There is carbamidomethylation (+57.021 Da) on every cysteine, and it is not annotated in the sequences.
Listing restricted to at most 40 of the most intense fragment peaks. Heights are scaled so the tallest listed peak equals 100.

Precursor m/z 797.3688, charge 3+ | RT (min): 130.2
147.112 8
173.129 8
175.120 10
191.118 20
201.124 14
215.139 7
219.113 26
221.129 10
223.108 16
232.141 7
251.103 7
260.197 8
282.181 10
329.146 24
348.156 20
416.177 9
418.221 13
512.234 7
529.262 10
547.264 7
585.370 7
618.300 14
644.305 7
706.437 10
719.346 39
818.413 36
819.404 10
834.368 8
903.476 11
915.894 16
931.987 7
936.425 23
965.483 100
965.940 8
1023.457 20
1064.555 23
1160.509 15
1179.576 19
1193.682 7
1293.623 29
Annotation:
y1 +R 175.120
y7 936.425
y8 +S 1023.457
y8(2+) 512.234
y9 +H 1160.509
y13(2+) 834.368
y14(2+) +Y 915.894
b2 +FA 219.113
b3 +E 348.156
a2 191.118
Top candidate: FAELVYTGFW(ox)HSPECEFVR
Confidence: unlikely

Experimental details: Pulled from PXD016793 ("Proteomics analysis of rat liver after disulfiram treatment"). This sample is of Rattus norvegicus origin. Sample details: strain: Sprague-Dawley; material: liver; treatment: disulfiram; dose: 100 mg/kg body weight; medium: standard diet; time: 12 weeks. Proteins were proteolysed with trypsin. Setup: Q Exactive, HCD.